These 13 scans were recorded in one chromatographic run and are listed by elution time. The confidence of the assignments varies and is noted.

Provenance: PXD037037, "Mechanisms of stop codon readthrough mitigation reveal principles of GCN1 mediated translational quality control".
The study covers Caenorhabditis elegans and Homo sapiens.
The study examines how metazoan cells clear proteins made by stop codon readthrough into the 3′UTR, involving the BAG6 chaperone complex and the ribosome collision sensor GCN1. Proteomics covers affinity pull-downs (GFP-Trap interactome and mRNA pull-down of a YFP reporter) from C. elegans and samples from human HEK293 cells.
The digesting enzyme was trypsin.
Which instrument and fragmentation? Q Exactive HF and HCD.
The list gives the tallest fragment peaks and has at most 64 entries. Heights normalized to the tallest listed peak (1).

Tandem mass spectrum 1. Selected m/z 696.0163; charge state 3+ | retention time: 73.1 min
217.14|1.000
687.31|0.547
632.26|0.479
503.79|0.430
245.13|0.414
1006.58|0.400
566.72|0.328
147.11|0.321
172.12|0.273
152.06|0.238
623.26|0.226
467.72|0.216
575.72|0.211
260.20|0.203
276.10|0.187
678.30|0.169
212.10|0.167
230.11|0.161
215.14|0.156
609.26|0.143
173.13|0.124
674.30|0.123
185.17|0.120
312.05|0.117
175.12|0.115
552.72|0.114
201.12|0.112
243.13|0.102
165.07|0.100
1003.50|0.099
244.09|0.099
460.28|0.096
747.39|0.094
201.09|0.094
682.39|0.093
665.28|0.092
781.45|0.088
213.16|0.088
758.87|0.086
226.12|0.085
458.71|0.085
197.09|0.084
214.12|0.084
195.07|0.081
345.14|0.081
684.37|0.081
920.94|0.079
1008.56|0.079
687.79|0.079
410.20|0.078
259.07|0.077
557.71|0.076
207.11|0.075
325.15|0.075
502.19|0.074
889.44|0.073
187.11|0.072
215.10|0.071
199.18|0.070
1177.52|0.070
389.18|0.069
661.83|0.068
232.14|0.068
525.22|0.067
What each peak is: 147.11 y1+, 217.14 a2+, 226.12 int PGA, 245.13 b2+, 260.20 y2+, 503.79 y9++, 1006.58 y9+
Possible identities:
1) MILEQM(+15.99)SNDPGAVREHLK via the M+2 peak | probable, 85%
2) none of these | unlikely, 15%
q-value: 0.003
Residues the ladder does not order: M1-I2, L3-D9, P10-H16

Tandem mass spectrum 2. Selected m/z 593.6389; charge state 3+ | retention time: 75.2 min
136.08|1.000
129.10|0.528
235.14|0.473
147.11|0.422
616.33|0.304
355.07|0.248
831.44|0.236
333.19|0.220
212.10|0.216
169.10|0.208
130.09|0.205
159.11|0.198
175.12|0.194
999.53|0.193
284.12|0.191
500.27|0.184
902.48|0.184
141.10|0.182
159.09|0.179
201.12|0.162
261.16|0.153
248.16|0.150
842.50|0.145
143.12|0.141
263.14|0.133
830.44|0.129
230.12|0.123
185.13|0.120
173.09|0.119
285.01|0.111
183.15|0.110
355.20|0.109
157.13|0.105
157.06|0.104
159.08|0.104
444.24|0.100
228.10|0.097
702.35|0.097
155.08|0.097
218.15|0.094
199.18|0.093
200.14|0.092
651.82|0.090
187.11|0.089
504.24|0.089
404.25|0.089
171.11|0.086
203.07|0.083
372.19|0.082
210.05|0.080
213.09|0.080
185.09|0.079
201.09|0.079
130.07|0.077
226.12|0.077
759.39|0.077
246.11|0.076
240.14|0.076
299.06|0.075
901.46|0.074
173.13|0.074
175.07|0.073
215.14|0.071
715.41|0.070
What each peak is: 129.10 y1-H2O+, 130.09 y1-NH3+, 136.08 imm. Y, 147.11 y1+, 235.14 a2+, 248.16 y2+, 263.14 b2+, 404.25 y4+, 616.33 y6+, 651.82 y11++, 702.35 y12++
Possible identities:
1) YVITHDK(+58.01)TFPDGVTK | likely, 70%
2) none of these | unlikely, 30%

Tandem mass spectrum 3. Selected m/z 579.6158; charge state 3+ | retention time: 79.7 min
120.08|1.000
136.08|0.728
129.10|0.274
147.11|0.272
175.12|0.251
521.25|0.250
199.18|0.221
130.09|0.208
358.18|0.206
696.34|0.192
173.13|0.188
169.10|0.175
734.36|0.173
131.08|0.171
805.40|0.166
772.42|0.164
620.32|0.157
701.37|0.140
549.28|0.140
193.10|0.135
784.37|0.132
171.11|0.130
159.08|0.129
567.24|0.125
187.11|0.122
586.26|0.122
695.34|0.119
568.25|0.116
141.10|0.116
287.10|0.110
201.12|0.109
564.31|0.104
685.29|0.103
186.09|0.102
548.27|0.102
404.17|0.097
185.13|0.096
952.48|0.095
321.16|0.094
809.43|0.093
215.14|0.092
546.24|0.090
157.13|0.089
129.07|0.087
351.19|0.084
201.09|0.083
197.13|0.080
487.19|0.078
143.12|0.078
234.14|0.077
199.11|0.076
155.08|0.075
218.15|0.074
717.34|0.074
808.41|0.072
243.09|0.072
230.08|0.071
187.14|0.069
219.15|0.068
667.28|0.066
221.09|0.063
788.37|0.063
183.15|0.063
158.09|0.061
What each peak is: 120.08 imm. F, 129.10 y1-H2O+, 130.09 y1-NH3+, 147.11 y1+, 171.11 a2+, 199.11 b2+, 487.19 int HSDF, 549.28 y4+, 620.32 y5+, 667.28 b6-H2O+, 685.29 b6+, 717.34 y6-NH3+, 734.36 y6+, 784.37 b7+, 788.37 y7-NH3+, 805.40 y7+, 952.48 y8+
Possible identities:
1) TPHSDFVFANAMRDK via the M+1 peak | confident, 99%
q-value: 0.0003
Residues the ladder does not order: T1-P2, H3-F6, M12-D14

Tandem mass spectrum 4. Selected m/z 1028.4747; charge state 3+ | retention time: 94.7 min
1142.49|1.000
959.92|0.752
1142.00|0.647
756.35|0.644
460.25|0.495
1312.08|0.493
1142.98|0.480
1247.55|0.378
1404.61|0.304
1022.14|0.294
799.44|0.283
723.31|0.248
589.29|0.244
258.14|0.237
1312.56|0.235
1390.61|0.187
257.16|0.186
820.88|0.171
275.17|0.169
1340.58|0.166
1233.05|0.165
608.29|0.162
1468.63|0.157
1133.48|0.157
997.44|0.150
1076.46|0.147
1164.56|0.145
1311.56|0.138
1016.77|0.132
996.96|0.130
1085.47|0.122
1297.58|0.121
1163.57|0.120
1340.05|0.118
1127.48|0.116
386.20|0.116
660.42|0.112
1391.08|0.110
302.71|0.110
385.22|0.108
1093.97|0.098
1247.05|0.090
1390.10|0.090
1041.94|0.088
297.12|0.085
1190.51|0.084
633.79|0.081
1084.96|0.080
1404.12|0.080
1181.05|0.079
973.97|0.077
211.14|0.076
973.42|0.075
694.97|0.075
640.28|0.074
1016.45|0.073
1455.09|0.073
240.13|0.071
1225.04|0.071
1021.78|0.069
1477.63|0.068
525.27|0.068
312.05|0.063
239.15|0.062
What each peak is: 211.14 int PL, 257.16 y2-H2O+, 258.14 y2-NH3+, 275.17 y2+, 385.22 y3-H2O+, 386.20 y3-NH3+, 460.25 y4+, 589.29 y5+, 608.29 b6+, 633.79 b11-NH3++, 723.31 b7+, 756.35 b13++, 799.44 y7+, 820.88 b14++, 959.92 b16++, 1021.78 parent-H2O+++, 1022.14 parent-NH3+++, 1076.46 b18-NH3++, 1084.96 b18++, 1085.47 b18++ isotope, 1127.48 b10+, 1133.48 b19-NH3++, 1142.00 b19++, 1142.49 b19++ isotope, 1163.57 y10+, 1190.51 b20++, 1247.05 b21++, 1247.55 b21++ isotope, 1311.56 b22++, 1404.12 b24++, 1404.61 b24++ isotope, 1468.63 y24-NH3++
Possible identities:
1) GAHARDDFQERIDEYDYSNPLEGQQK via the M+2 peak | probable, 90%
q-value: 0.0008
Residues the ladder does not order: G1-D6, F8-E10, R11-D13, Y15-D16, Y17-S18, G23-Q24, Q25-K26

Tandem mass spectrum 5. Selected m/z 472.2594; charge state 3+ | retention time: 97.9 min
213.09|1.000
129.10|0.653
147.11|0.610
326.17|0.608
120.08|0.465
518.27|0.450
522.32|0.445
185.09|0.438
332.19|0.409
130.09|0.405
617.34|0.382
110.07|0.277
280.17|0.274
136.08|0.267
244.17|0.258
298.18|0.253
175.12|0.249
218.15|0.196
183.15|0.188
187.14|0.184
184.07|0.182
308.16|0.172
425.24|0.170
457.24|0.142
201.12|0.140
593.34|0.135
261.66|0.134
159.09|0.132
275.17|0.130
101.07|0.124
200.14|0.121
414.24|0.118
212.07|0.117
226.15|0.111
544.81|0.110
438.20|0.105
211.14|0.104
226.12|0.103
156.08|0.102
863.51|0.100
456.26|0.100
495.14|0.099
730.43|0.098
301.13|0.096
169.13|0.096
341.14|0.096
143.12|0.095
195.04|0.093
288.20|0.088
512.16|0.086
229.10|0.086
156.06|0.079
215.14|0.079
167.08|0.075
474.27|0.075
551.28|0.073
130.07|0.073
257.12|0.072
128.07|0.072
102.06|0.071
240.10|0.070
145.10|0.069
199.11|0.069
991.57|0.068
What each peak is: 101.07 imm. Q, 110.07 imm. H, 175.12 y1+, 212.07 b2-NH3+, 229.10 b2+, 261.66 y4++, 288.20 y2+, 522.32 y4+, 544.81 y9++, 593.34 y10++, 863.51 y7+, 991.57 y8+
Possible identities:
1) NNPPQDLLPHLR via the M+1 peak | probable, 90%
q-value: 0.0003
Residues the ladder does not order: D6-L8, P9-H10

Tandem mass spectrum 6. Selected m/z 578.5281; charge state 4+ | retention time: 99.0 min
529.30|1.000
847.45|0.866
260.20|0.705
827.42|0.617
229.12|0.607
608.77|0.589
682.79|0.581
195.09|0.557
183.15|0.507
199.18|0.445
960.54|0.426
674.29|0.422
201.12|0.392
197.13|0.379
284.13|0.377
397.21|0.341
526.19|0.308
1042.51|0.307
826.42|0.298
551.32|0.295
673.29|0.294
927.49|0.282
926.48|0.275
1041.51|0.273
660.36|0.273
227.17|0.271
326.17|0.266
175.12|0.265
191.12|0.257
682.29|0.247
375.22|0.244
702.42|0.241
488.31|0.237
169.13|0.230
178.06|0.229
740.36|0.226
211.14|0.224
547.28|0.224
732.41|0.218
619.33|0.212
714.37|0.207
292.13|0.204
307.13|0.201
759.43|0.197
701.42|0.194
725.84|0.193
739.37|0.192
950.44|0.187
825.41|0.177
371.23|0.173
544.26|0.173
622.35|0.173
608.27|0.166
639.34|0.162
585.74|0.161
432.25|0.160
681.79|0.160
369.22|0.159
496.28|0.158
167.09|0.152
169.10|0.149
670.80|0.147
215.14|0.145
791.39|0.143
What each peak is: 167.09 a2+, 195.09 b2+, 260.20 y2+, 371.23 y3-NH3+, 526.19 b5+, 551.32 y4+, 585.74 b10++, 670.80 b12++, 714.37 y5+, 825.41 y6-NH3+, 826.42 y6-NH3+ isotope, 827.42 y13-H2O++
Possible identities:
1) GHTDDIEMRDLGQQYYQLK via the M+1 peak | probable, 90%
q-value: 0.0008
Residues the ladder does not order: G1-H2, T3-D5, I6-D10, L11-G12, Y16-Q17, L18-K19

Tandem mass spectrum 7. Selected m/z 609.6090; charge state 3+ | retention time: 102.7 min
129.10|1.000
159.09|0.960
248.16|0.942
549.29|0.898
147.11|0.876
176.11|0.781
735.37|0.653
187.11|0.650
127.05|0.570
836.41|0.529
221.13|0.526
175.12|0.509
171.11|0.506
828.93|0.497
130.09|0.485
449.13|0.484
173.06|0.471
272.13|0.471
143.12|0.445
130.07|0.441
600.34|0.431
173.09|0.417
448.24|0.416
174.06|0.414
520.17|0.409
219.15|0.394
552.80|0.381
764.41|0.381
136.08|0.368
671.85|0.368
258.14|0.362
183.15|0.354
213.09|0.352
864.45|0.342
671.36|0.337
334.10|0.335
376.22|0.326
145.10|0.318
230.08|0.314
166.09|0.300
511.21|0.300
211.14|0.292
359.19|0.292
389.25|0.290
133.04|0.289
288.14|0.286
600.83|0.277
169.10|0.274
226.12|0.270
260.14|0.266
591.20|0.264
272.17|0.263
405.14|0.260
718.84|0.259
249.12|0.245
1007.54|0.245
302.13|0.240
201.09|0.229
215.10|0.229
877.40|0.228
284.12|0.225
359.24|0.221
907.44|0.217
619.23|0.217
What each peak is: 129.10 y1-H2O+, 130.09 y1-NH3+, 147.11 y1+, 159.09 imm. W, 187.11 a2+, 215.10 b2+, 248.16 y2+, 272.13 int AAE, 302.13 a3+, 359.19 y3-H2O+, 405.14 int DW(+31.99)A, 448.24 y4+, 449.13 int DDW(+31.99), 520.17 int DDW(+31.99)A, 549.29 y5+, 619.23 b5+, 735.37 y6+, 836.41 y7+
Possible identities:
1) VDDW(+31.99)AAETATWTAETK | probable, 85%
2) none of these | unlikely, 15%
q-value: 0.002
Residues the ladder does not order: V1-D2, D3-A5, A6-A9, A13-E14

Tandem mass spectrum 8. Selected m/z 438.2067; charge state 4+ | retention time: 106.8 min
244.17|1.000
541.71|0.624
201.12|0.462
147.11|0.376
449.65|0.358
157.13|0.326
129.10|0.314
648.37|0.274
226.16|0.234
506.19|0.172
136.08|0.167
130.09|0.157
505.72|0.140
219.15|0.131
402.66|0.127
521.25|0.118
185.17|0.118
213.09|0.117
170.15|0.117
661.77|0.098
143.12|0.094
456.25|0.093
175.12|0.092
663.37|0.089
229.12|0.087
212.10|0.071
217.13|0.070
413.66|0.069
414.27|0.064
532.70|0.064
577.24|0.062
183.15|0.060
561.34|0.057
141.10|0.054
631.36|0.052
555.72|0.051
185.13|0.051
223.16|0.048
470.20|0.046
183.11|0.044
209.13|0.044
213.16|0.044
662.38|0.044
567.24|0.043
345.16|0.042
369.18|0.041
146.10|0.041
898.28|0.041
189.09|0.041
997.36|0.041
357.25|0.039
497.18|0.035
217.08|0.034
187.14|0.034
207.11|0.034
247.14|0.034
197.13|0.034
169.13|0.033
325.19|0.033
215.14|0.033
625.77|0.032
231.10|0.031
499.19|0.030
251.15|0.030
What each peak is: 129.10 y1-H2O+, 130.09 y1-NH3+, 136.08 imm. Y, 147.11 y1+, 157.13 a2+, 185.13 b2+, 226.16 y2-H2O+, 244.17 y2+, 456.25 y4+, 541.71 b9++
Possible identities:
1) ALSELHDYDVIPDPK plus a potassium ion in place of a proton (+37.956 Da), site not determined | probable, 90%

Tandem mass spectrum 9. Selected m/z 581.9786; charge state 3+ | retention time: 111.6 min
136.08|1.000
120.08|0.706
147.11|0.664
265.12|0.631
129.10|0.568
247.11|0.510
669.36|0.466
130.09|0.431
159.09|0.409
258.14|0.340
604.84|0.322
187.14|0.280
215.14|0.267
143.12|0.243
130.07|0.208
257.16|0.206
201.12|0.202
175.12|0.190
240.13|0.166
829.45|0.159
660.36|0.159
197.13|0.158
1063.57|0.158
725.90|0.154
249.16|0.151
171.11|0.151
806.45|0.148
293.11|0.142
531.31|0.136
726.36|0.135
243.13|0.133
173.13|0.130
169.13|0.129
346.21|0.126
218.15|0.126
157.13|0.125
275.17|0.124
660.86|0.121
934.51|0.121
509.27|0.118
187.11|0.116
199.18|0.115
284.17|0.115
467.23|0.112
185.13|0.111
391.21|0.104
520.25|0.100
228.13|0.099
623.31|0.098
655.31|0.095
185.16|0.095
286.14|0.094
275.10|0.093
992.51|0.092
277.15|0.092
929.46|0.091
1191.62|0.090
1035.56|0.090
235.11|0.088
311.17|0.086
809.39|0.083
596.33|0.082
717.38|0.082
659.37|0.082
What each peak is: 120.08 imm. F, 129.10 y1-H2O+, 130.09 y1-NH3+, 136.08 imm. Y, 147.11 y1+, 169.13 int PV-CO, 197.13 int PV, 215.14 int IE-CO, 235.11 int SF, 243.13 int IE, 249.16 int YI-CO, 257.16 y2-H2O+, 258.14 y2-NH3+, 265.12 a2+, 275.10 b2-H2O+, 275.17 y2+, 277.15 int YI, 293.11 b2+, 346.21 y3+, 391.21 int SFR, 509.27 y4+, 520.25 int ESFR, 596.33 y10-NH3++, 604.84 y10++, 660.36 y11-H2O++, 660.86 y11-NH3++, 669.36 y11++, 725.90 y12++
Possible identities:
1) EYIESFRPVLYAQK via the M+1 peak | confident, 99%
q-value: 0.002
Residues the ladder does not order: E1-Y2, S5-L10

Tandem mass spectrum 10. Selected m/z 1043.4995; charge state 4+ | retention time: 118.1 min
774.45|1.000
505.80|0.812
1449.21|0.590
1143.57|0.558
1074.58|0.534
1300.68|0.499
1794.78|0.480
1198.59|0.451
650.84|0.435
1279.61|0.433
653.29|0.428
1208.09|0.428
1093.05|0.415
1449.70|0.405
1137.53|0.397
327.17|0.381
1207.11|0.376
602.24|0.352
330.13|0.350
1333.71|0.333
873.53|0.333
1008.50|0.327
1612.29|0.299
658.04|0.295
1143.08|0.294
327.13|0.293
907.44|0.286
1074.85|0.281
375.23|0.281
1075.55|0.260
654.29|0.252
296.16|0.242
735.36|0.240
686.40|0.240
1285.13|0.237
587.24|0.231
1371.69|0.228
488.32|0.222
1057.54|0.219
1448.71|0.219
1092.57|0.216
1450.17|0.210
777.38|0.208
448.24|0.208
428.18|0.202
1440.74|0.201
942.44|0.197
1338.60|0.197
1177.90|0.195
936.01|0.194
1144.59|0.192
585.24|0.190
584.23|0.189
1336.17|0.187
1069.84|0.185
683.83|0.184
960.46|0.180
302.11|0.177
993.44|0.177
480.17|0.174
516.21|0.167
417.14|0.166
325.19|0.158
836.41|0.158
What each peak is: 327.13 b4-H2O+, 327.17 int TPQ, 375.23 y3+, 428.18 int TPND, 488.32 y4+, 602.24 b7-H2O+, 650.84 y12++, 653.29 int PQTPND, 735.36 y14-NH3++, 774.45 y7+, 873.53 y8+, 1057.54 y19++, 1074.58 y10+, 1093.05 y20++, 1143.57 y21++, 1198.59 y22-H2O++, 1300.68 y12+, 1336.17 y25++, 1449.21 y27++, 1612.29 y30++
Possible identities:
1) GESASSTPQTPNDPETGVQTAN(+0.98)EIRNDAPESNVNTALSIR via the M+2 peak | possible, 40%
2) GESASSTPQTPNDPETGVQTANEIRN(+0.98)DAPESNVNTALSIR via the M+2 peak | unlikely, 30%
3) GESASSTPQTPN(+0.98)DPETGVQTANEIRNDAPESNVNTALSIR via the M+2 peak | unlikely, 10%
4) GESASSTPQTPNDPETGVQTANEIRNDAPESNVNTALSIR via the M+3 peak | unlikely, 5%
5) none of these | unlikely, 15%

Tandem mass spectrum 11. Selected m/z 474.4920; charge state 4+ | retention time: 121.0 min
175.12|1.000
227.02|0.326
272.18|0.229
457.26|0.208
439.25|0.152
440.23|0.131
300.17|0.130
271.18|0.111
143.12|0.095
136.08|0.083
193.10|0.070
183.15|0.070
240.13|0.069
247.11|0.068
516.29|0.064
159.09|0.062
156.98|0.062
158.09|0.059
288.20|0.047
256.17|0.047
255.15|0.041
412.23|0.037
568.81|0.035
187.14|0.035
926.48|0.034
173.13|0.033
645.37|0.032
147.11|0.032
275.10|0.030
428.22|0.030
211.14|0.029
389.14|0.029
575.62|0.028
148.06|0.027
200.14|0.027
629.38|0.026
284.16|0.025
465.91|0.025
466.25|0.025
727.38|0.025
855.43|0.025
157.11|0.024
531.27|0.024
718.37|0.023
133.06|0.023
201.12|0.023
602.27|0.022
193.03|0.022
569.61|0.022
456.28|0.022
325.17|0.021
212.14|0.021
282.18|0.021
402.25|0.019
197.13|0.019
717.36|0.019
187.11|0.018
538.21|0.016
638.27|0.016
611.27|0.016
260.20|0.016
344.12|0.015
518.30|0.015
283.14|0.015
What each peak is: 143.12 a2+, 157.11 y1-H2O+, 158.09 y1-NH3+, 175.12 y1+, 402.25 y3+, 465.91 y11+++, 516.29 y4+, 575.62 y14+++, 629.38 y5+
Possible identities:
1) GLDVDHLVIEHINVQR, carrying a calcium ion in place of two protons (+37.947 Da) at an undetermined site | unlikely, 30%
2) none of these | likely, 70%

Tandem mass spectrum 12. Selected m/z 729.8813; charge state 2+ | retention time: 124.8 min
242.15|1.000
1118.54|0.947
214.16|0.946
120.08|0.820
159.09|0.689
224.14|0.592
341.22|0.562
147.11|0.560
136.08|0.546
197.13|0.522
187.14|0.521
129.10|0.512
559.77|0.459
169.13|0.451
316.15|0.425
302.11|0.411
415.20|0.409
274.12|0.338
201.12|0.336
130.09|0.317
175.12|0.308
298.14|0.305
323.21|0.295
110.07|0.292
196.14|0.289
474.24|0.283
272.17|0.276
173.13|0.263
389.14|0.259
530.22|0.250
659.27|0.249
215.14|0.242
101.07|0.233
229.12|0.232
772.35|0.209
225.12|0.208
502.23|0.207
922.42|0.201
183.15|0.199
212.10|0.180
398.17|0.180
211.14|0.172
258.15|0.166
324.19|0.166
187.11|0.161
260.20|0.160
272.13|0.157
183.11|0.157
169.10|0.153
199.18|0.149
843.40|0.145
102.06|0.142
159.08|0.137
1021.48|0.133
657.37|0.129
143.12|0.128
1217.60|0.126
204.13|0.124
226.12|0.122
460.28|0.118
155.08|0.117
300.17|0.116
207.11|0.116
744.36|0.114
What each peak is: 101.07 a1+, 102.06 imm. E, 129.10 y1-H2O+, 130.09 y1-NH3+, 147.11 y1+, 159.09 imm. W, 214.16 a2+, 224.14 b2-H2O+, 225.12 b2-NH3+, 242.15 b2+, 258.15 y2-H2O+, 323.21 b3-H2O+, 324.19 b3-NH3+, 341.22 b3+, 415.20 int PVW(+31.99), 460.28 y4+, 530.22 int PVW(+31.99)D, 559.77 y9++, 659.27 int PVW(+31.99)DE, 772.35 int PVW(+31.99)DEL, 922.42 y7+, 1021.48 y8+, 1118.54 y9+, 1217.60 y10+
Possible identities:
1) QLVPVW(+31.99)DELAEK | probable, 85%
2) none of these | unlikely, 15%
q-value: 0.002
Residues the ladder does not order: Q1-L2, W6-E8, L9-E11

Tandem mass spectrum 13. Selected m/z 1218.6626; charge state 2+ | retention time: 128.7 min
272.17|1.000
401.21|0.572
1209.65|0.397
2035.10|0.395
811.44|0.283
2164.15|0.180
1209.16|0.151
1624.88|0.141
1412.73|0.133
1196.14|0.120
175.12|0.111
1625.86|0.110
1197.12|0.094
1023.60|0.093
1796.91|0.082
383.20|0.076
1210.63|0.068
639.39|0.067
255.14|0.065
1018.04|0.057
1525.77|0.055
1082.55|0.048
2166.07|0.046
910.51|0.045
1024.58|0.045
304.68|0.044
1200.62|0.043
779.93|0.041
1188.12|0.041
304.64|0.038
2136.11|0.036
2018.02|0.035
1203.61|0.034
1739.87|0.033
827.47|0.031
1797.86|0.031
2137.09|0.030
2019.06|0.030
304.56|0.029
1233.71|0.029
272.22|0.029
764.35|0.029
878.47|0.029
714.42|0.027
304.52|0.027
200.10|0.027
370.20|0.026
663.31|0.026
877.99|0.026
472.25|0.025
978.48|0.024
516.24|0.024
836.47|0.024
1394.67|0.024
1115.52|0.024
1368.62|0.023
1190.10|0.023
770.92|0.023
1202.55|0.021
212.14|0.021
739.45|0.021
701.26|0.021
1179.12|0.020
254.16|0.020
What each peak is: 175.12 y1+, 200.10 int AQ, 254.16 y2-H2O+, 255.14 y2-NH3+, 272.17 y2+, 370.20 b4+, 383.20 y3-H2O+, 401.21 y3+, 516.24 y4+, 639.39 b6+, 663.31 y5+, 764.35 y6+, 770.92 b15-H2O++, 779.93 b15++, 811.44 b8+, 827.47 b16-H2O++, 836.47 b16++, 877.99 b17-H2O++, 878.47 b17-NH3++, 910.51 b9+, 978.48 y8+, 1018.04 b19++, 1023.60 b10+, 1082.55 b20++, 1209.16 parent-H2O++, 1209.65 parent-NH3++, 1233.71 b12+, 1412.73 y12+, 1624.88 y14+, 1739.87 y15+, 1796.91 y16+, 2035.10 b19+, 2164.15 b20+
Possible identities:
1) VAAQLRGDVLPLSHTITFDEPR via the M+1 peak | confident, 99%
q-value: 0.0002
Residues the ladder does not order: V1-Q4, L5-R6, P11-L12, S13-H14